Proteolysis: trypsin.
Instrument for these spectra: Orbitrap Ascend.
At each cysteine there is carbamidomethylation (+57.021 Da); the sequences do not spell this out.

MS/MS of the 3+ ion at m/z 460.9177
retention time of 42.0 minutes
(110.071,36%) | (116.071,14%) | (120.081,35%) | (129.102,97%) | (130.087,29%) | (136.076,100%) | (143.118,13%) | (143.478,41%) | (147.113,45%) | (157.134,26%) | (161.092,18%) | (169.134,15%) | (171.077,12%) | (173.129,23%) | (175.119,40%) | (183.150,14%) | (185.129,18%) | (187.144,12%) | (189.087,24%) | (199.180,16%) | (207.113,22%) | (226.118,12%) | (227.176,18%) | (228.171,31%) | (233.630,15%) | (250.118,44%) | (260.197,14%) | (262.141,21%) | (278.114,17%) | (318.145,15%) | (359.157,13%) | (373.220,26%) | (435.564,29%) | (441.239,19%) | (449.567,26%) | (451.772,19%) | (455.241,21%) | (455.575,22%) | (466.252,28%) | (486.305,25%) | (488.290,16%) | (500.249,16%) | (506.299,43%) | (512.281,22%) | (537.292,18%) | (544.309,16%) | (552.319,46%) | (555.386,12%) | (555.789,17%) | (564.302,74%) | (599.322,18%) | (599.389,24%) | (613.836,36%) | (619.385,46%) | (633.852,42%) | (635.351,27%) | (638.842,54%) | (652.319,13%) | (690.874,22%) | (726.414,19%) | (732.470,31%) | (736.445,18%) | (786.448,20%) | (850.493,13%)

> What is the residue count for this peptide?
11 residues in total.

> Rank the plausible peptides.
  NYQRPPLHIDK (99%)

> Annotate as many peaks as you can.
147.113 [y1]; 262.141 [y2]; 512.281 [y4]; 488.290 [y8++]; 552.319 [y9++]; 633.852 [y10++]; 278.114 [b2]; 129.102 [y1-H2O]; 130.087 [y1-NH3]; 250.118 [a2]; 455.241 [precursor-NH3+++]; 690.874 [precursor++]; 110.071 [immonium H]; 136.076 [immonium Y]; 455.575 [precursor-NH3+++ isotope]

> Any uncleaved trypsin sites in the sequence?
No, none.

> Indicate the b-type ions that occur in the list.
b2.

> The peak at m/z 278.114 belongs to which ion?
m/z 278.114 is labelled b2, which refers to the first 2 residues (NY), charge 1+.